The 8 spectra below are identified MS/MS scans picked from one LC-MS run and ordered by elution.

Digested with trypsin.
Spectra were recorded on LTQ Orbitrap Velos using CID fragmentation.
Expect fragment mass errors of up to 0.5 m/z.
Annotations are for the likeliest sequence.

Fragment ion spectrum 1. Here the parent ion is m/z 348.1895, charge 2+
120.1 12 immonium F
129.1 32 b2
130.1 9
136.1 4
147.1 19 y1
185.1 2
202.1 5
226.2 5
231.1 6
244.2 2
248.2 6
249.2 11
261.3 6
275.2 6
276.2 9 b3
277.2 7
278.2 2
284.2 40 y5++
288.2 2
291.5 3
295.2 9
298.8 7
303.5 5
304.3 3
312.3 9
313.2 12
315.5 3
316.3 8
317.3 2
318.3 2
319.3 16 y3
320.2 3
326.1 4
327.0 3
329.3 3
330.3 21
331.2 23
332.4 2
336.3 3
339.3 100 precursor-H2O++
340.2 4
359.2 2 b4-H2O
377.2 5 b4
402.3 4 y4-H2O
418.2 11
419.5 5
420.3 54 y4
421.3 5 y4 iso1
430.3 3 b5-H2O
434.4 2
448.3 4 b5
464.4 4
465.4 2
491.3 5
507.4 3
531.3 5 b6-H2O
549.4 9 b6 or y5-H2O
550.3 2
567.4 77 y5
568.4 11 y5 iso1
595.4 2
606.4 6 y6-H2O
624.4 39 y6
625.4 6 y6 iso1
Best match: AGFTATK
How sure: 0.99

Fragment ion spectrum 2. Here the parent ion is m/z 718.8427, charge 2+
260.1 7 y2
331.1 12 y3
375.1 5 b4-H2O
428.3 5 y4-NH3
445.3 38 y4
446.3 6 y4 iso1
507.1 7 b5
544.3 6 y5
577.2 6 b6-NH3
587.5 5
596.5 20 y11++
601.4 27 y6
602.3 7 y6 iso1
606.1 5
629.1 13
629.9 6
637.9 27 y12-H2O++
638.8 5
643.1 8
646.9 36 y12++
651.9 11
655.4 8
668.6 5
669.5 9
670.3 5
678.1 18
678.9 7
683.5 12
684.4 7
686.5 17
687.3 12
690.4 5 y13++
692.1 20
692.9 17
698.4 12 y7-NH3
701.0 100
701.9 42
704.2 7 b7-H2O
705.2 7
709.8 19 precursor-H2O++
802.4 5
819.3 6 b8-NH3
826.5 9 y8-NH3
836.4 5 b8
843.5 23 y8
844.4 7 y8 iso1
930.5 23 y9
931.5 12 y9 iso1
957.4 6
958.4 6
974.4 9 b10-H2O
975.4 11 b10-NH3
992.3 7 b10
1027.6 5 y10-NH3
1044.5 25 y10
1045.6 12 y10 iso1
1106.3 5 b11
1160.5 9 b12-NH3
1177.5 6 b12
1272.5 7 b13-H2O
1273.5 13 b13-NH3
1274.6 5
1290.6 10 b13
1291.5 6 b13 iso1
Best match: GSTM[Oxidation]NSQNGVNALK
How sure: 0.99

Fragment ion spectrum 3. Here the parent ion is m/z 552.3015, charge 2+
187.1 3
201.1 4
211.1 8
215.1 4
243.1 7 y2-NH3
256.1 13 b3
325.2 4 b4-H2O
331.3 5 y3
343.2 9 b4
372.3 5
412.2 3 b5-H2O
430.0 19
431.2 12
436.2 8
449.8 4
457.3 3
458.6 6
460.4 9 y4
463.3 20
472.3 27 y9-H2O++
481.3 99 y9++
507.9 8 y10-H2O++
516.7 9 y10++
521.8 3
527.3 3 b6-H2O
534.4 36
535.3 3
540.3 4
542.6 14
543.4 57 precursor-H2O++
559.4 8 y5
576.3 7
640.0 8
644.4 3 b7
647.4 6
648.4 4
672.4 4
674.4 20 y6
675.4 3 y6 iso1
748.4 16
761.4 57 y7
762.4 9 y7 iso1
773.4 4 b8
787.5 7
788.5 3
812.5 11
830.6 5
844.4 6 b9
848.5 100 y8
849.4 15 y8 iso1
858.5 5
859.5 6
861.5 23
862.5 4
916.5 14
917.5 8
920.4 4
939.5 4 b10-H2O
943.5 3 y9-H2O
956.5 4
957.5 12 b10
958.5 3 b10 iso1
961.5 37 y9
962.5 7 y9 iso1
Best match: AALSSDVEALK
How sure: 0.99

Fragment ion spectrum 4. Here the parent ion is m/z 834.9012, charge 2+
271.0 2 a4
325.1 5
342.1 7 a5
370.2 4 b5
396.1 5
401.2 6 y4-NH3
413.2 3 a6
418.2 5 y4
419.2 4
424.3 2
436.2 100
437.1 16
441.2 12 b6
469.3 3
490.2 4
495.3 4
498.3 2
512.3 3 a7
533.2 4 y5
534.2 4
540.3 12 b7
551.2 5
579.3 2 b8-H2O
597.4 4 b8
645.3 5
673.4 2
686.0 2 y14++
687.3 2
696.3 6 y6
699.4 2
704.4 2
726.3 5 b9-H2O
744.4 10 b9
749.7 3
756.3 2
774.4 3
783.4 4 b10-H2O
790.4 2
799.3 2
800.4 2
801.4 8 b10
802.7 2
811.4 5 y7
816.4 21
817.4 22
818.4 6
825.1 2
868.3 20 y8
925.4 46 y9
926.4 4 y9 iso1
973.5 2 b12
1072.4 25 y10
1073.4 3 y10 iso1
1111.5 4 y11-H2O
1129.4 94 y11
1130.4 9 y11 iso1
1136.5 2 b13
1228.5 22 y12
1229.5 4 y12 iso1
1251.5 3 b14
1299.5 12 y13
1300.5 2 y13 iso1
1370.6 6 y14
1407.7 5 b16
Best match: VAGAAAVGFGGDYDGVSR
How sure: 0.99

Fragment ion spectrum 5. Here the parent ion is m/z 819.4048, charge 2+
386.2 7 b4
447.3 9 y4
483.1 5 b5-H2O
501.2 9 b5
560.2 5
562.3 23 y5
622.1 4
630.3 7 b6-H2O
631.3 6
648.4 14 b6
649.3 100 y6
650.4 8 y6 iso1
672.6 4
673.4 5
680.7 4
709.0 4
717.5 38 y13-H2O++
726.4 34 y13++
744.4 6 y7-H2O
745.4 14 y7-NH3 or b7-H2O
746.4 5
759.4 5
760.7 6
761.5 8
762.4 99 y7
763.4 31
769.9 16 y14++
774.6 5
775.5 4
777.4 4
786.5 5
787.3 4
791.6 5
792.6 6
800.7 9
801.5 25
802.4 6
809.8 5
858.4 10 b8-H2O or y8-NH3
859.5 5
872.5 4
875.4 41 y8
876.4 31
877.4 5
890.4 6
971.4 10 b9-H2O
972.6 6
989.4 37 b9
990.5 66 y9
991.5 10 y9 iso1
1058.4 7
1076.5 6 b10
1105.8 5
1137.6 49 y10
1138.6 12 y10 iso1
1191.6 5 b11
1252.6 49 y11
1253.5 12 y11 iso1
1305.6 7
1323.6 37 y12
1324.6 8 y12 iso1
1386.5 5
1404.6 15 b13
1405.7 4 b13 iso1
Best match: VSQADFDILSDNVSK
How sure: 0.99

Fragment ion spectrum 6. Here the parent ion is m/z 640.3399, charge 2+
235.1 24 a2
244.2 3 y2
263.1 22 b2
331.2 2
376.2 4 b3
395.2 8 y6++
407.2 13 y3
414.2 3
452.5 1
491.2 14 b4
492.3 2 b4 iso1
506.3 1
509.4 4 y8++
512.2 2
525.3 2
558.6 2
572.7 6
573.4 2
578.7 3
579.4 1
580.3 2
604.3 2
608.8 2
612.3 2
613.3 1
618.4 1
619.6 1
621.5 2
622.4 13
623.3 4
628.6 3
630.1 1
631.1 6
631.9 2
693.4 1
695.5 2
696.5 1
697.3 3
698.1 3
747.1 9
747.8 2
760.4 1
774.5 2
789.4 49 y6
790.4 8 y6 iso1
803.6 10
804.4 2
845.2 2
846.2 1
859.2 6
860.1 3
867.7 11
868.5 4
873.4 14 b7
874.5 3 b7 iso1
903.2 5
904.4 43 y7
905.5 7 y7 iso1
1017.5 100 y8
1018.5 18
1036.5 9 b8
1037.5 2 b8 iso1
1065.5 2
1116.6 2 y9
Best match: YVIDPWVYPK
How sure: 0.99

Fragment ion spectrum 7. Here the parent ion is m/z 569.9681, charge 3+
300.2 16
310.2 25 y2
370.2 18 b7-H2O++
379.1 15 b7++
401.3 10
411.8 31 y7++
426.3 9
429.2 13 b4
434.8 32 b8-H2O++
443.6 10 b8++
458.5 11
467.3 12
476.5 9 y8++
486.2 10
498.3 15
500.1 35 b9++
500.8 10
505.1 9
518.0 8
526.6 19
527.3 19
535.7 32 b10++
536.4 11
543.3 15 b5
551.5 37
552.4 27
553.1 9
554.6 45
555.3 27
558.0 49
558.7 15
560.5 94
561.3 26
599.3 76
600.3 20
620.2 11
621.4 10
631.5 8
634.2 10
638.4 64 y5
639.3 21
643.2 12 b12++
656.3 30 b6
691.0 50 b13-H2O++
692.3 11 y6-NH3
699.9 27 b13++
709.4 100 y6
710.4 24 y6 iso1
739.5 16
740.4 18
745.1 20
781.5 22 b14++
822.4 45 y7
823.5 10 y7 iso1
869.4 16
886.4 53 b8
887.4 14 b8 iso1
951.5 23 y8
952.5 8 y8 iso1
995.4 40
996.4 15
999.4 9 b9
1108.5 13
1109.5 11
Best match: SNNLNLTEIANTLYK
How sure: 0.99

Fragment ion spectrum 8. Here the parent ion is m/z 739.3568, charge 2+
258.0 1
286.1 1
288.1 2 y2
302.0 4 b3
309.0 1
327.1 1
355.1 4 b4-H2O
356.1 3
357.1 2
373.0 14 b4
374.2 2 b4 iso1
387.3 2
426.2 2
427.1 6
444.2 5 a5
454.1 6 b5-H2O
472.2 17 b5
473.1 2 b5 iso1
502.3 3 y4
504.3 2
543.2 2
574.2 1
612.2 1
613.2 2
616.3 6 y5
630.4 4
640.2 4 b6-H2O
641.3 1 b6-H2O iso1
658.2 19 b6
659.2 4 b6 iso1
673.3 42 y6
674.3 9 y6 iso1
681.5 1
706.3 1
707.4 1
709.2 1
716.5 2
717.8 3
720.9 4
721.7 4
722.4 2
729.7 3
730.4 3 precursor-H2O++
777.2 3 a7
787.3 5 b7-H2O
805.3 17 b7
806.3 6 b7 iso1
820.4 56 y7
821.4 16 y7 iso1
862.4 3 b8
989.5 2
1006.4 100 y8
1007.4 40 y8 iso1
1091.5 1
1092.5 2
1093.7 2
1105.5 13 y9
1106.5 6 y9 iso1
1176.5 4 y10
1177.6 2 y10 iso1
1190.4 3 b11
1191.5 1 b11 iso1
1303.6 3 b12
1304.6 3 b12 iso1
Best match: DGEAVWFGNDVLR
How sure: 0.99